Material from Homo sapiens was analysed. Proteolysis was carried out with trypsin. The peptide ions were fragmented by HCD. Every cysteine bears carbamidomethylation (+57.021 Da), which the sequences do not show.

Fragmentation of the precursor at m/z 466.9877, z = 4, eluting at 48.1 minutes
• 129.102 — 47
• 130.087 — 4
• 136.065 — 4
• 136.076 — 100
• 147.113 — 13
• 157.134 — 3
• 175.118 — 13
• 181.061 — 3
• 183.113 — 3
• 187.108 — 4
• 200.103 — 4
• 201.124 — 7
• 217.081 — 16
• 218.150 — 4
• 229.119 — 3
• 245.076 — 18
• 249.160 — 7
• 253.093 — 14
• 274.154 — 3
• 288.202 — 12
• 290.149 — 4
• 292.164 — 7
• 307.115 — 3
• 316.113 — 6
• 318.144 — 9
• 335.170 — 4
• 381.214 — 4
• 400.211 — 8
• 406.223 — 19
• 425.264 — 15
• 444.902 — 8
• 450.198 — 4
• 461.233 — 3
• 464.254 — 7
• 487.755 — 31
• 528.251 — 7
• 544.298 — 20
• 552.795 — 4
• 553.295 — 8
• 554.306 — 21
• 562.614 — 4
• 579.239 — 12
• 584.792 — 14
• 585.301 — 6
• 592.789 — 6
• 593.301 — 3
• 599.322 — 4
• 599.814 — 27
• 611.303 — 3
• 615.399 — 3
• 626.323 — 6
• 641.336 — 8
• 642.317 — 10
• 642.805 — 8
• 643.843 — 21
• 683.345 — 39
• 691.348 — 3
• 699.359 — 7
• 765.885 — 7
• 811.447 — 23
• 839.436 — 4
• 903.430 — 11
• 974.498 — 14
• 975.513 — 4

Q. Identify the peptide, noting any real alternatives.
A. (carb)-YKDEAQLYKEEHLR
Estimated probability: 99%

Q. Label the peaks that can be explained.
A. {"136.076": "immonium Y", "175.118": "y1", "200.103": "internal-AQ", "217.081": "internal-DE-CO", "245.076": "internal-DE", "288.202": "y2", "292.164": "internal-YK", "316.113": "internal-DEA", "318.144": "b2-NH3", "335.170": "b2", "406.223": "y6^2", "425.264": "y3", "450.198": "b3", "487.755": "y7^2", "544.298": "y8^2", "554.306": "y4", "579.239": "b4", "599.322": "y9-H2O^2", "599.814": "y9-NH3^2", "643.843": "y10^2", "683.345": "y5", "699.359": "y11-H2O^2", "765.885": "y12^2", "811.447": "y6", "974.498": "y7"}